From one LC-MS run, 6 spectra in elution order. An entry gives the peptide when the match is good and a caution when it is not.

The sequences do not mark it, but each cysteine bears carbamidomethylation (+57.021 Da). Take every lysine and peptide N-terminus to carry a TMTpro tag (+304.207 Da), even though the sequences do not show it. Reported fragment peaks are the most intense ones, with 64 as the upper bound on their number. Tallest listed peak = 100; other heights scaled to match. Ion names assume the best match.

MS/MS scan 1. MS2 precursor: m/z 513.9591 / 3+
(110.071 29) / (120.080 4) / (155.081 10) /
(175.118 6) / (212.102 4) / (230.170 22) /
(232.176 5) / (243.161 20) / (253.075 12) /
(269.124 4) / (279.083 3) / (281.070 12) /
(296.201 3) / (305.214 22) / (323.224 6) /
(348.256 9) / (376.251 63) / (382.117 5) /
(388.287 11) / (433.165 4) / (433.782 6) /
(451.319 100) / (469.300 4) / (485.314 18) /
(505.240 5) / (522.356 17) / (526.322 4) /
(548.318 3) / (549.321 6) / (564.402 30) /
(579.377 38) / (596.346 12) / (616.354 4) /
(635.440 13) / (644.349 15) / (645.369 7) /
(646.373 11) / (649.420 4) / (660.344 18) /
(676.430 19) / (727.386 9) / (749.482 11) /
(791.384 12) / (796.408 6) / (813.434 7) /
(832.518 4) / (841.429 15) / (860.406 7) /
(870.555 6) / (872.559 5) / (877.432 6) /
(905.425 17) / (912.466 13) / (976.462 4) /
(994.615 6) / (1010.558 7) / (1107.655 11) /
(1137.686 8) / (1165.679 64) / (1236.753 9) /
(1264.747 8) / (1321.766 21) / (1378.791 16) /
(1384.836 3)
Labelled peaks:
110.071 → Imm-H
305.214 → tag ion
348.256 → a1+
376.251 → b1+
451.319 → y1+
485.314 → a2+
564.402 → y2+
596.346 → b3-CH4SO+
635.440 → y3+
660.344 → b3+
727.386 → b4-CH4SO+
749.482 → y4+
791.384 → b4+
841.429 → b5-CH4SO+
877.432 → a5+
905.425 → b5+
912.466 → b6-CH4SO+
976.462 → b6+
Peptide call: AHM(ox)MNAIK
Reliability: 55%
Next best: AHMM(ox)NAIK 45%
The fragments leave the site open.

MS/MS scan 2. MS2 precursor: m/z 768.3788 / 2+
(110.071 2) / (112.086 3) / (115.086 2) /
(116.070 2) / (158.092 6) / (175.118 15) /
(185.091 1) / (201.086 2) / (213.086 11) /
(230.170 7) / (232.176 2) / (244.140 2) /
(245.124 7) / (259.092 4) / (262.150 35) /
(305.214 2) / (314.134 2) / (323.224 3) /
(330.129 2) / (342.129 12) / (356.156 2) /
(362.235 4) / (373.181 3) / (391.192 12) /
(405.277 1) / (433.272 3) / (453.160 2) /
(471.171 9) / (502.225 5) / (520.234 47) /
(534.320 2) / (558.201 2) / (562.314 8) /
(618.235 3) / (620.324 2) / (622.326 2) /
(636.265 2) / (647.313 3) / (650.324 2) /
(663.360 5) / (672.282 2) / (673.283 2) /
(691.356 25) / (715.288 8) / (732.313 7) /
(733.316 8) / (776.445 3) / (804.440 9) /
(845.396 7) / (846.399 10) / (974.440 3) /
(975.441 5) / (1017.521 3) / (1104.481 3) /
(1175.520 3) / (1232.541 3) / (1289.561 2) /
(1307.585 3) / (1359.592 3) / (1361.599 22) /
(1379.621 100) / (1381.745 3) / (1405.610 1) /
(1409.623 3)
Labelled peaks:
112.086 → Imm-R-NH3
158.092 → y1-NH3+
175.118 → y1+
185.091 → int(PD-CO)
201.086 → int(AE)
213.086 → int(PD)
244.140 → y2-H2O+
245.124 → y2-NH3+
259.092 → int(EE)
262.150 → y2+
305.214 → tag ion
330.129 → int(AEE)
342.129 → int(PDE)
362.235 → b1+
373.181 → y3-H2O+
391.192 → y3+
405.277 → a2+
433.272 → b2+
471.171 → int(PDEE)
502.225 → y4-H2O+
520.234 → y4+
534.320 → a3+
558.201 → int(PDEES)
562.314 → b3+
618.235 → y5-NH3+
663.360 → a4+
691.356 → b4+
715.288 → y6-NH3+
732.313 → y6+
776.445 → a5+
804.440 → b5+
845.396 → y7+
974.440 → y8+
Peptide call: GAEELPDEESR
Reliability: 99%

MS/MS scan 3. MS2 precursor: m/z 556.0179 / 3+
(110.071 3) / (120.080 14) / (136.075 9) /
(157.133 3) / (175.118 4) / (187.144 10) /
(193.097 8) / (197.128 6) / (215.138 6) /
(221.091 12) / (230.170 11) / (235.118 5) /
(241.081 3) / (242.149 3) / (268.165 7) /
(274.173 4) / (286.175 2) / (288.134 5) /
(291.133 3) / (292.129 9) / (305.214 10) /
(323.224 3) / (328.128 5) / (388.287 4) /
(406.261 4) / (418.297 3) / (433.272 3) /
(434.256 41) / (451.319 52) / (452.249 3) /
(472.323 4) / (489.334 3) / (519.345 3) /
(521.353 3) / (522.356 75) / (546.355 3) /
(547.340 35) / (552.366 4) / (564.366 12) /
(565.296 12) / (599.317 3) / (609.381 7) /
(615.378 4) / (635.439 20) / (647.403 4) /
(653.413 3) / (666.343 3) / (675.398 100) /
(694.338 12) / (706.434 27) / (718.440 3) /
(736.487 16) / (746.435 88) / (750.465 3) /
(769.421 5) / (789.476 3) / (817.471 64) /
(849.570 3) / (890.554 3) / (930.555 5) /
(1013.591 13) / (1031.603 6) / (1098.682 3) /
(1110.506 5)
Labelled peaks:
187.144 → int(LT-CO)
197.128 → int(LT-H2O)
215.138 → int(LT)
242.149 → int(IQ)
268.165 → int(ALT-H2O)
286.175 → int(ALT)
305.214 → tag ion
406.261 → a1+
434.256 → b1+
451.319 → y1+
519.345 → a2+
522.356 → y2+
547.340 → b2+
635.439 → y3+
647.403 → a3+
675.398 → b3+
718.440 → a4+
736.487 → y4+
746.435 → b4+
789.476 → a5+
817.471 → b5+
849.570 → y5+
930.555 → b6+
1013.591 → b7-H2O+
1031.603 → b7+
Peptide call: EIQAALTLAK
Reliability: 99%

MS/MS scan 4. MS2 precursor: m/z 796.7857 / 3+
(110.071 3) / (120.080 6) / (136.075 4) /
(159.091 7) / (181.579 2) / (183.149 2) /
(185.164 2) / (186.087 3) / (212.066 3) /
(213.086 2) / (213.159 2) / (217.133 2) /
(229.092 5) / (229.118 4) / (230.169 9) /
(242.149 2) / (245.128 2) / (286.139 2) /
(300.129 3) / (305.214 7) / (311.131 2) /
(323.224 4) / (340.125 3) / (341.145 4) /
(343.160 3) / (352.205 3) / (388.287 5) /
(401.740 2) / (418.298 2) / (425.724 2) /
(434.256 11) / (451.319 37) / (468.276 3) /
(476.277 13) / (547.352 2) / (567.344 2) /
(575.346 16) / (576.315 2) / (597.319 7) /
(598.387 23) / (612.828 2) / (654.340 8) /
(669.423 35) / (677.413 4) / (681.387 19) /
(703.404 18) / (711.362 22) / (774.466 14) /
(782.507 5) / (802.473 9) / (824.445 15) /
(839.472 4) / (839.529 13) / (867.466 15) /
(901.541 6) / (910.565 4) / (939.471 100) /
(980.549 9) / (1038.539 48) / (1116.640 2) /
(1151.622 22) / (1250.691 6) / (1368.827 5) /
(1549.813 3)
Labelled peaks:
120.080 → Imm-F
136.075 → Imm-Y
185.164 → int(VL-CO)
186.087 → int(NA)
213.159 → int(VL)
229.092 → int(NN)
229.118 → int(LD)
242.149 → int(AGI)
286.139 → int(GLD)
300.129 → int(NNA)
305.214 → tag ion
343.160 → int(GGLD)
434.256 → b1+
451.319 → y1+
597.319 → b2+
598.387 → y2+
654.340 → b3+
669.423 → y3+
711.362 → b4+
782.507 → y4+
824.445 → b5+
839.529 → y5+
910.565 → y6+
939.471 → b6+
1038.539 → b7+
1151.622 → b8+
1250.691 → b9+
1549.813 → b12+
Peptide call: EYGGLDVLVNNAGIAFK
Reliability: 99%

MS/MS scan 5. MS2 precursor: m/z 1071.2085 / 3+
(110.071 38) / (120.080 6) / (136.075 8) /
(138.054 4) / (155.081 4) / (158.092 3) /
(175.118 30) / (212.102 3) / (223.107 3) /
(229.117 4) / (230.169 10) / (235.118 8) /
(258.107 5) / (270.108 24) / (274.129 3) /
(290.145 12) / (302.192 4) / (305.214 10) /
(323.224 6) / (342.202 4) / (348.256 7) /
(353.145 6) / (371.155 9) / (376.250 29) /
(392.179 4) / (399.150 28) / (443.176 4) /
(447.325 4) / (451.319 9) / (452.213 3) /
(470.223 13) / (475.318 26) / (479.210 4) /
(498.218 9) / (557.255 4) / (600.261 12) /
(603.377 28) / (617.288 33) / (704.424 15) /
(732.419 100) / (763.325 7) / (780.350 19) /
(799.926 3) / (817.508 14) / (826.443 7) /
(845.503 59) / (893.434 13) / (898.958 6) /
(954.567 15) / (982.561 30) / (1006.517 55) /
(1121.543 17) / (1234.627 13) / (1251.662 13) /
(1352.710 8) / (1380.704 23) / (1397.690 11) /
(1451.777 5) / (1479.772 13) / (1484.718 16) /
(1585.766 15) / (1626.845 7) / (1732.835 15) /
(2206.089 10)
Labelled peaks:
110.071 → Imm-H
120.080 → Imm-F
136.075 → Imm-Y
155.081 → int(PG)
158.092 → y1-NH3+
175.118 → y1+
229.117 → int(EV)
235.118 → int(HP)
258.107 → int(QE)
270.108 → int(PGD)
290.145 → y2+
305.214 → tag ion
342.202 → int(IDL)
348.256 → a1+
376.250 → b1+
392.179 → int(YID)
399.150 → int(PGDE)
443.176 → int(PTED)
447.325 → a2+
475.318 → b2+
479.210 → int(SYID)
498.218 → int(PGDEV)
600.261 → y5-NH3+
603.377 → b3+
617.288 → y5+
704.424 → a4+
732.419 → b4+
763.325 → y6-NH3+
780.350 → y6+
817.508 → a5+
845.503 → b5+
893.434 → y7+
898.958 → b14-H2O++
954.567 → a6+
982.561 → b6+
1006.517 → y8+
1121.543 → y9+
1234.627 → y10+
1251.662 → b9+
1352.710 → a10+
1380.704 → b10+
1397.690 → y11+
1451.777 → a11+
1479.772 → b11+
1484.718 → y12+
1585.766 → y13+
1626.845 → b12+
1732.835 → y14+
2206.089 → b17+
Peptide call: AVQEIHPGDEVFTSYIDLLYPTEDR
Reliability: 99%

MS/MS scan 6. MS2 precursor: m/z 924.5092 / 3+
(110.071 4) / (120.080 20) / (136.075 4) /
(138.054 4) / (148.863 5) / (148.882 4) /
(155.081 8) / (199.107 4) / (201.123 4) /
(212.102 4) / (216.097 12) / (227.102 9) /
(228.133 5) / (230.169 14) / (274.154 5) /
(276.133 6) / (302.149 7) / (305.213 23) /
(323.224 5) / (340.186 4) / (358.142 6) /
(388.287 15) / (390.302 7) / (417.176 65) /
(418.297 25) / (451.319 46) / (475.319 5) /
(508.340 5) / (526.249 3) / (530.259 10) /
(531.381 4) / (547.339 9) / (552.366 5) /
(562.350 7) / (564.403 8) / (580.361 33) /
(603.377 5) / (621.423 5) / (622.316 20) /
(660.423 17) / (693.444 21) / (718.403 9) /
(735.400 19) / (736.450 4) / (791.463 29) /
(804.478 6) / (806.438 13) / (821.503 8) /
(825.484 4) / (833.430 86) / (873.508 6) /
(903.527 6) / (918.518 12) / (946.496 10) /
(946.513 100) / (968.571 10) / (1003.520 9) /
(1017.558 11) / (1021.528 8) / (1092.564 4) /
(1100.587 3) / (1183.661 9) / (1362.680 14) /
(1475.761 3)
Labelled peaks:
120.080 → Imm-F
155.081 → int(PG)
201.123 → int(IS)
216.097 → int(SQ)
276.133 → int(QF)
302.149 → int(PGF)
305.213 → tag ion
390.302 → a1+
417.176 → int(PGFD)
418.297 → b1+
451.319 → y1+
475.319 → b2+
530.259 → int(PGFDL)
562.350 → y2-H2O+
580.361 → y2+
603.377 → b3+
693.444 → y3+
718.403 → b4+
804.478 → y4-NH3+
821.503 → y4+
833.430 → b5+
918.518 → a6+
946.513 → b6+
968.571 → y5+
1100.587 → b8+
1183.661 → y7+
1362.680 → b10+
1475.761 → b11+
Peptide call: IGQDDLPGFDLISQFQIEK
Reliability: 99%

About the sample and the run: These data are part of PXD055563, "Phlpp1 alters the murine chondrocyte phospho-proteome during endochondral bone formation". The origin of the sample is Mus musculus. Sample details: material: chondrocytes; extract: total protein (unenriched); fraction: 11. The proteins had been digested by trypsin. Acquisition instrument: Orbitrap Fusion Lumos.